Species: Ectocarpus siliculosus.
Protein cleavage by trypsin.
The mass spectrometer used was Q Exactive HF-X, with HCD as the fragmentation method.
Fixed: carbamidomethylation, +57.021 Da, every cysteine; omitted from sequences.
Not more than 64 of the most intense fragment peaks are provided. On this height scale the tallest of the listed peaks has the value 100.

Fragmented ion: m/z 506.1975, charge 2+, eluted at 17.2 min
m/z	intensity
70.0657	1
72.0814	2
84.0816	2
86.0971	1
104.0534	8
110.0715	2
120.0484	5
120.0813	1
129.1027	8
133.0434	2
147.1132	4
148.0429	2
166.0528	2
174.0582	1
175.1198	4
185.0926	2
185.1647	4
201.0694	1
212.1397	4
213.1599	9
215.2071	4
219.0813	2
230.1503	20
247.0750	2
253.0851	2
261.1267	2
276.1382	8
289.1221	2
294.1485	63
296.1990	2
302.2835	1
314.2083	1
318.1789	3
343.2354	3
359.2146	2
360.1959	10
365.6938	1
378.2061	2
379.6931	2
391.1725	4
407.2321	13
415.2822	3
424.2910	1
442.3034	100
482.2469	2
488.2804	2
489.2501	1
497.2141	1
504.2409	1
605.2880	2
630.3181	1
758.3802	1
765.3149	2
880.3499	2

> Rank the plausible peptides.
MDCTADGNK, 99%

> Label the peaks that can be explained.
294.1485 y6-H2O++ | 104.0534 Imm-M | 129.1027 y1-H2O+ | 147.1132 y1+ | 318.1789 y3+ | 880.3499 y8+ | 219.0813 a2+ | 247.0750 b2+ | 765.3149 y7+ | 133.0434 Imm-C(cam) | 605.2880 y6+ | 84.0816 Imm-K-NH3 | 504.2409 y5+

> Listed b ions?
b2.